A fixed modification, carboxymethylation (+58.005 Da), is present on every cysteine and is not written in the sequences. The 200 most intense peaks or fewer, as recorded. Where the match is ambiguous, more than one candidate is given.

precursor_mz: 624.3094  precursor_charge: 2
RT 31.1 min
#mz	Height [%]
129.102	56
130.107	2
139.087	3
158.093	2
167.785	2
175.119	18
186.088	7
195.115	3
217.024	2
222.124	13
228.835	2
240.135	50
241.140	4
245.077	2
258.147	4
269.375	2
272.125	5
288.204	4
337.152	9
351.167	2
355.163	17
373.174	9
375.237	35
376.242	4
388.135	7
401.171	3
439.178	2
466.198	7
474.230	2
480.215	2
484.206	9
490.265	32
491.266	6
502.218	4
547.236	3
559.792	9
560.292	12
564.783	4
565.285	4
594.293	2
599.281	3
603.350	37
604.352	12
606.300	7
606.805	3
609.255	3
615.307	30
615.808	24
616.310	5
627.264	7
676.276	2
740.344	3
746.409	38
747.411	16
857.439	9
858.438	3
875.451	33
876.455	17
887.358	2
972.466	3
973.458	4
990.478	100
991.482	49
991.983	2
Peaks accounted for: y1 +R 175.119 | y2 +I 288.204 | y3 +S 375.237 | y4 +D 490.265 | y5 +I 603.350 | y6 +E(+14.02) 746.409 | y7 +E 875.451 | y8 +D 990.478 | y9 2+ +K 559.792 | b2 +EK 258.147 | b3 +D 373.174 | b4 +E 502.218 | y1-NH3 158.093 | y7-H2O 857.439 | y8-H2O 972.466 | y8-NH3 973.458 | b2-H2O 240.135 | b3-H2O 355.163 | b4-H2O 484.206 | b5-H2O 627.264 | b6-H2O 740.344 | precursor-H2O 2+ 615.307 | internal-DE 245.077 | internal-DEE(+14.02) 388.135 | b2-H2O isotope 241.140 | y3 isotope 376.242 | y4 isotope 491.266 | y9 2+ isotope 560.292 | y5 isotope 604.352 | precursor-H2O 2+ isotope 615.808 | precursor-H2O 2+ 2nd isotope 616.310 | y6 isotope 747.411 | y7-H2O isotope 858.438 | y7 isotope 876.455 | y8 isotope 991.482
Shortlist:
  EKDEE(+14.02)IDSIR	probable, 90%
Formula: C51H86N14O22; Precursor mass error: +0.1 ppm; Matched intensity: 79%; Cleavages seen: 9 of 9; Source protein: Paramyosin (MEDL_24660, A0A8S3RM96); Precursor neutral mass: 1246.604 Da

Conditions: Origin (species): Mytilus edulis. For digestion, trypsin was used. Acquisition instrument: Orbitrap Fusion.